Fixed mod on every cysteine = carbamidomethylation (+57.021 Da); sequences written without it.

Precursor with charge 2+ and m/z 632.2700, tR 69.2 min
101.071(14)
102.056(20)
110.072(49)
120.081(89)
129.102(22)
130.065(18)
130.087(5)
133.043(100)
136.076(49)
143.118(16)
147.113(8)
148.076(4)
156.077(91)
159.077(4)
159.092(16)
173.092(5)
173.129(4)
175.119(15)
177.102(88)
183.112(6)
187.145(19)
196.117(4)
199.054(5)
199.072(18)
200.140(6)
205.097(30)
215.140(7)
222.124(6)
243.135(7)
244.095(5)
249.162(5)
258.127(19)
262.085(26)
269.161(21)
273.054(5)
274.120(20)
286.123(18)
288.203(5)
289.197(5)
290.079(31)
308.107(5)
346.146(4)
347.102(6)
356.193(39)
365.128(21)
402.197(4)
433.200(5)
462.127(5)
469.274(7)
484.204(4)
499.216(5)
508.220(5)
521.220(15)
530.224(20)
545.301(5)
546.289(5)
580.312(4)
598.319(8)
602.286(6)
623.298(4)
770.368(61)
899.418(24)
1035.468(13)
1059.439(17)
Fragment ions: 156.077 y(1), 269.161 y(2), 356.193 y(3), 469.274 y(4), 598.319 y(5), 770.368 y(7), 899.418 y(8), 1059.439 y(9), 530.224 y(9)^2, 205.097 b(2), 365.128 b(3), 580.312 y(5)-H2O, 521.220 y(9)-H2O^2, 177.102 a(2), 215.140 internal-EI-CO, 243.135 internal-EI, 262.085 internal-CE-CO, 290.079 internal-CE, 308.107 internal-FC, 347.102 internal-CEG, 462.127 internal-CEGD, 102.056 immonium E, 110.072 immonium H, 120.081 immonium F, 133.043 immonium C(cam)
Interpretation: GFCEGDEISIH (0.99)
Formula: C53H78N14O20S | Calculated monoisotopic mass: 1262.5238 Da | Precursor error: +1.3 ppm | From protein: Thioredoxin-interacting protein (TXNIP, Q9H3M7) | Position in protein: 188-198

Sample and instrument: The specimen is from Homo sapiens. Conditions of this sample: material: peripheral blood mononuclear cell nuclear extract; treatment: none (nuclear proteome); extract: nuclear extract, FASP digest; method: label-free, SAX fractionation; fraction: SAX pH 4. The fragments were produced by HCD.